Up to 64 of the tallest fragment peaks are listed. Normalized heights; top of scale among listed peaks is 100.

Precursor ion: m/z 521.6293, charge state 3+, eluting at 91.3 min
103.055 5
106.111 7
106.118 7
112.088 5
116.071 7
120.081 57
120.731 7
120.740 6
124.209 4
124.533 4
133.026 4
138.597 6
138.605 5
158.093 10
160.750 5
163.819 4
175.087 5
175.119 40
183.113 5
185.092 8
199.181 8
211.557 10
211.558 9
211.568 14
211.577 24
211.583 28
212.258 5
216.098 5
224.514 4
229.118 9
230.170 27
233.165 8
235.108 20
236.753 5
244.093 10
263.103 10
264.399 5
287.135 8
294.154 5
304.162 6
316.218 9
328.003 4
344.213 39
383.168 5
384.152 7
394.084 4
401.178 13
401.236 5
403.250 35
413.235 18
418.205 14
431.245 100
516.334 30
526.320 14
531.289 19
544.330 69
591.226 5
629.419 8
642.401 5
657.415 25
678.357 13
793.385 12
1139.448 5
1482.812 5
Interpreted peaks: [(175.119, "y1 +R"), (304.162, "y2 +E"), (418.205, "y3 +N"), (531.289, "y4 +I"), (678.357, "y5 +F"), (793.385, "y6 +D"), (344.213, "b1 +(tmt)-N"), (431.245, "b2 +S"), (544.330, "b3 +L"), (657.415, "b4 +L"), (158.093, "y1-NH3"), (287.135, "y2-NH3"), (401.178, "y3-NH3"), (413.235, "b2-H2O"), (526.320, "b3-H2O"), (316.218, "a1"), (403.250, "a2"), (516.334, "a3"), (629.419, "a4"), (216.098, "int(NE-CO)"), (229.118, "int(LD)"), (235.108, "int(DF-CO)"), (244.093, "int(NE)"), (263.103, "int(DF)"), (112.088, "Imm-R-NH3"), (120.081, "Imm-F"), (230.170, "intact tag")]
Assignment: (tmt)-NSLLLDFINER
Probability: 99%
Formula: C67[13C]4H116N17[15N]O21
Theoretical neutral mass: 1561.8667 Da
Precursor mass error: -0.4 ppm
Matched intensity: 71%
Bonds covered: 10 of 10
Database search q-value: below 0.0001
Source protein: LD40589p (Dmel\CG9839, Q9VHL1)
Position in protein: 245-255
Species: Drosophila melanogaster
Observed mass: 1561.866 Da
Stretches of unproven order: none

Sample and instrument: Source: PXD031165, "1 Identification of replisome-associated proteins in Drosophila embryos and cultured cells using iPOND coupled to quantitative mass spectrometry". Species: Drosophila melanogaster. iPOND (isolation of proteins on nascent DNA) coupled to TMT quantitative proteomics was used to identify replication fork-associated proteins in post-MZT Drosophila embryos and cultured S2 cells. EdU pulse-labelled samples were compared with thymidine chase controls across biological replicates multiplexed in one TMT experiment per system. EdU pulse (about 10 min) or thymidine chase (30 min), formaldehyde fixation, click biotinylation, streptavidin capture; trypsin digestion, TMT10plex labelling, MudPIT LC-MS/MS on Exploris 480 (embryos) or Q Exactive HF (S2 cells), Proteome Discoverer search results. The sample: material: whole embryos; time: 3-5 h after egg laying (post-MZT); extract: iPOND streptavidin pull-down of EdU-labelled nascent chromatin; multiplexed conditions: EdU pulse and thymidine chase replicates. Proteins were proteolysed with trypsin. Precursors were fragmented using HCD.